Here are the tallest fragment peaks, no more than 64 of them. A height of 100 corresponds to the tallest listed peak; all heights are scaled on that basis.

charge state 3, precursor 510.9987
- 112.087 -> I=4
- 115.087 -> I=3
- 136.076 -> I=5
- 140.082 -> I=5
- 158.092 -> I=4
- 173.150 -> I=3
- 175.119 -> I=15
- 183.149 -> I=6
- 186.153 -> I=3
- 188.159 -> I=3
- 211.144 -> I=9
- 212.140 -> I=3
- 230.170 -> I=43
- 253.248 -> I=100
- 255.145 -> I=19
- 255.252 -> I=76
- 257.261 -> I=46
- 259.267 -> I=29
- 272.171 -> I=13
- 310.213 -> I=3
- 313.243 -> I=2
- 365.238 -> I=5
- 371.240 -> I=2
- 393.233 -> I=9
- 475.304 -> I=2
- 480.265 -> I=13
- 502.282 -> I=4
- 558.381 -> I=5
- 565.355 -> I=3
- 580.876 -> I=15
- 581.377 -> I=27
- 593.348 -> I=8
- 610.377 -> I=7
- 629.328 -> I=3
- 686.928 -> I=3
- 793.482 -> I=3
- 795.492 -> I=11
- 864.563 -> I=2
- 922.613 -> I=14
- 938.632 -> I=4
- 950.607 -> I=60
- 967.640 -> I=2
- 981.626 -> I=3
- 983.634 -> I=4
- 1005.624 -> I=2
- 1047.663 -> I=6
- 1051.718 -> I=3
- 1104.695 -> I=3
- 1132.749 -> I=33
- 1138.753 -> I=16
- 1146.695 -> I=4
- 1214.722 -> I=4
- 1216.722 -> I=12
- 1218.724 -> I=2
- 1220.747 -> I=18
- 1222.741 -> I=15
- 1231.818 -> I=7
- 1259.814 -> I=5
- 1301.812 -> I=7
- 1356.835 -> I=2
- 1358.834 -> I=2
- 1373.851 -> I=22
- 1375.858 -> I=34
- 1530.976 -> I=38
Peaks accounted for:
175.12: y1 +R
272.17: y2 +P
371.24: y3 +V
581.38: y5 +PL
938.63: y6 +K(tmt)
1051.72: y7 +L
1138.75: y8 +S
393.23: b1 +(tmt)-Y
480.27: b2 +S
593.35: b3 +L
950.61: b4 +K(tmt)
1047.66: b5 +P
580.88: b6++ +L
1259.81: b7 +V
158.09: y1-NH3
255.15: y2-NH3
365.24: a1
565.36: a3
922.61: a4
1231.82: a7
1530.98: precursor
310.21: int. PLV
558.38: int. SLK(tmt)
112.09: R-NH3 immonium
136.08: Y immonium
230.17: whole tag
Putative peptide: (tmt)-YSLK(tmt)PLVPR [high, 99%]
PTMs: a TMT 6/10/11-plex tag on the N-terminus and a TMT 6/10/11-plex tag on K4
Formula: C67[13C]8H125N15[15N]2O16
Calculated monoisotopic mass: 1529.9699 Da
Error: +2.8 ppm
Explained intensity: 41%
Bonds covered: 8 of 8
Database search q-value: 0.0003
Measured neutral mass: 1529.974 Da

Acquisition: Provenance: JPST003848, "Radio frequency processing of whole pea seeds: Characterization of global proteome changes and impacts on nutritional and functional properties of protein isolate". Species: Lathyrus oleraceus subsp. oleraceus. The sample: material: seed protein isolate. Digest: trypsin. MS/MS acquired on Q Exactive.